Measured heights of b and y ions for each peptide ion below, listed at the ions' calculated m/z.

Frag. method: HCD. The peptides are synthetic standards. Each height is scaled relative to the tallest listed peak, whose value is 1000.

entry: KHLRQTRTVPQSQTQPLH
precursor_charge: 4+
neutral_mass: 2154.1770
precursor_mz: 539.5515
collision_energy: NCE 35
               MZ RelativeIntensity        Annotation
          156.077              1000                y1
          183.610                30              y3^2
          269.161               100                y2
          298.164                40              y5^2
          366.214               900                y3
          374.228                70              b9^3
          406.579               250             b10^3
          449.265               290             b11^3
          478.276               240             b12^3
          494.272                50                y4
          520.962                70             b13^3
          554.645               120             b14^3
          560.839               420              b9^2
          595.320               430                y5
          597.331                50             b15^3
          609.365               250             b10^2
          630.682                50             y16^3
          673.394               730             b11^2
          676.368               150             y17^3
          716.910               320             b12^2
          723.378                40                y6
          780.940               260             b13^2
          810.410               130                y7
          831.463               100             b14^2
          895.493               110             b15^2
END

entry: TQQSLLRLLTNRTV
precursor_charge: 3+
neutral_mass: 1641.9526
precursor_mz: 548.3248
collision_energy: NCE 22
               MZ RelativeIntensity        Annotation
          230.114               298                b2
          358.172                43                b3
          470.782                43              b8^2
          486.801                21              y8^2
          527.324                64              b9^2
          543.343                85              y9^2
          590.326               106                y5
          599.885                43             y10^2
          643.401               234             y11^2
          707.430              1000             y12^2
          771.460                21             y13^2
END

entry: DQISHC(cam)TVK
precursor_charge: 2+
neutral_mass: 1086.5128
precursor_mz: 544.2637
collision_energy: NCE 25
               MZ RelativeIntensity        Annotation
          147.113               320                y1
          244.093              1000                b2
          246.181                80                y2
          347.229                70                y3
          357.177               200                b3
          366.179                30              y6^2
          421.677                20              b7^2
          422.721               250              y7^2
          444.209                70                b4
          471.211                30              b8^2
          486.750               260              y8^2
          507.260               150                y4
          581.268                70                b5
          644.318               190                y5
          731.350               840                y6
          741.298                50                b6
          842.346               130                b7
          844.435               610                y7
          941.415               320                b8
END

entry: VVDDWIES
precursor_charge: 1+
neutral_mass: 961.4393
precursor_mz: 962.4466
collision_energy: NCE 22
               MZ RelativeIntensity        Annotation
          199.144                20                b2
          348.177                20                y3
          429.198               160                b4
          534.256                80                y4
          615.277               810                b5
          649.283                20                y5
          728.361              1000                b6
          764.310                30                y6
          857.404               540                b7
END

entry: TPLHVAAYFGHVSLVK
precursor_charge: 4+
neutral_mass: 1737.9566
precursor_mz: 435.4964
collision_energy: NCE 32
               MZ RelativeIntensity        Annotation
          147.113              1000                y1
          199.108               100                b2
          225.129               110              b4^2
          246.181               360                y2
          274.663                80              b5^2
          310.182                40              b6^2
          341.716               440              y6^2
          359.265                80                y3
          370.227               390              y7^2
          443.761               670              y8^2
          446.297               650                y4
          449.251               610                b4
          476.598               670             y13^3
          514.293               270             y14^3
          525.293               540              y9^2
          545.366               640                y5
          546.644               190             y15^3
          548.319               130                b5
          560.811               460             y10^2
          596.330               400             y11^2
          597.806               170             b11^2
          619.356                40                b6
          645.864               270             y12^2
          682.425               260                y6
          690.393                80                b7
          690.857                80             b13^2
          714.393               180             y13^2
          739.446               880                y7
          853.457               100                b8
          886.515               620                y8
         1049.578               220                y9
         1057.547                40               b10
         1120.615               120               y10
         1191.652               230               y11
         1290.720                40               y12
END

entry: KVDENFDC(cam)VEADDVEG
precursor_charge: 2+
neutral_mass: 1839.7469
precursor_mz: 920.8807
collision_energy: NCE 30
               MZ RelativeIntensity        Annotation
          205.082               270                y2
          304.150               162                y3
          343.198               135                b3
          472.240               162                b4
          504.708               122              b8^2
          554.242               149              b9^2
          586.283               135                b5
          618.764               257             b10^2
          733.352               378                b6
          769.309               108             b13^2
          848.378               635                b7
         1008.409               541                b8
         1107.478              1000                b9
         1236.520               595               b10
         1307.557               189               b11
         1422.584               108               b12
         1537.611               297               b13
END

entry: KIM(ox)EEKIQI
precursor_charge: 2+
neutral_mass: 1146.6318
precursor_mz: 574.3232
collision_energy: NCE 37
               MZ RelativeIntensity        Annotation
          132.102               154                y1
          242.186               205                b2
          260.160               308                y2
          373.245                51                y3
          389.222               154                b3
          444.747               154              b7^2
          501.340               128                y4
          508.776               103              b8^2
          518.264               333                b4
          630.382                77                y5
          647.307              1000                b5
          759.425                77                y6
          775.402               564                b6
          888.486               180                b7
          906.460               180                y7
         1019.544                51                y8
END

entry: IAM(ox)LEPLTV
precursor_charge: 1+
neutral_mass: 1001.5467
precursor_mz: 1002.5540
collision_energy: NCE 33
               MZ RelativeIntensity        Annotation
          185.128                90                b2
          219.134               280                y2
          332.164              1000                b3
          332.218                50                y3
          429.271               530                y4
          445.248               220                b4
          558.313                20                y5
          574.291               140                b5
          671.343                60                b6
          784.427                30                b7
          885.475                10                b8
END